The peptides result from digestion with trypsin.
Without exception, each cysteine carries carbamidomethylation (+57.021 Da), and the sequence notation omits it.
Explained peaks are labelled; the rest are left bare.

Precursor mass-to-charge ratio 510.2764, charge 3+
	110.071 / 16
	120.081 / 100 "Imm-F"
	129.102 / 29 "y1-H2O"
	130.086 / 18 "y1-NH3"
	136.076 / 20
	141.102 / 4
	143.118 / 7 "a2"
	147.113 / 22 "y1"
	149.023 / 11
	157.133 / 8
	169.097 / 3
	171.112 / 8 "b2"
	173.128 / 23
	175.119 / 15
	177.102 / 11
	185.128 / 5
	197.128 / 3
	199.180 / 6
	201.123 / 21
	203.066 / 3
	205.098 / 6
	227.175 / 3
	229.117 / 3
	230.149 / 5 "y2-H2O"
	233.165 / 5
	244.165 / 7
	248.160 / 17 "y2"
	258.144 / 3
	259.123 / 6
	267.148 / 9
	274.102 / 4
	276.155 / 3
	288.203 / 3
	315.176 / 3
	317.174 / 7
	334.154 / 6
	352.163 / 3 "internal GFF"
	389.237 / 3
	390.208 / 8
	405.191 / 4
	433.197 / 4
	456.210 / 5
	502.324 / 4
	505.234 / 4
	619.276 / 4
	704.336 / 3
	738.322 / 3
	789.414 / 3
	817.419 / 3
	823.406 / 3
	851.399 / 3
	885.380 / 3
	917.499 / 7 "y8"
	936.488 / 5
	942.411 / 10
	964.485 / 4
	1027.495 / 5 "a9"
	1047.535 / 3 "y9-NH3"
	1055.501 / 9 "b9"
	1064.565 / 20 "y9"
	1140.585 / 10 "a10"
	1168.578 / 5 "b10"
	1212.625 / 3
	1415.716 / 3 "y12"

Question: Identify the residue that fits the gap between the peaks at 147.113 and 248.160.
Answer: The gap equals 101.047 and corresponds to threonine (T), which has a residue mass of 101.048.

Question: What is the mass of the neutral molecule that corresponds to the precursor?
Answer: Using (m/z − 1.00728) × 3, the mass is 1527.807 Da.

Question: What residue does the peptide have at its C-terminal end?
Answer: K (lysine).

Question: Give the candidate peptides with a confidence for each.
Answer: IGFFFGDRDLITK (99%)

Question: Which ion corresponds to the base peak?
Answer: The peak at m/z 120.081 is the ion Imm-F, which here means the immonium ion of phenylalanine.

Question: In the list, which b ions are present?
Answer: b2, b9 and b10.

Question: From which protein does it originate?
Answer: 26S proteasome non-ATPase regulatory subunit 6 (G4VGE8), residues 149 to 161.

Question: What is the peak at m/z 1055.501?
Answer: Ion b9 is the peak at m/z 1055.501: the first 9 residues (IGFFFGDRD), charge 1+.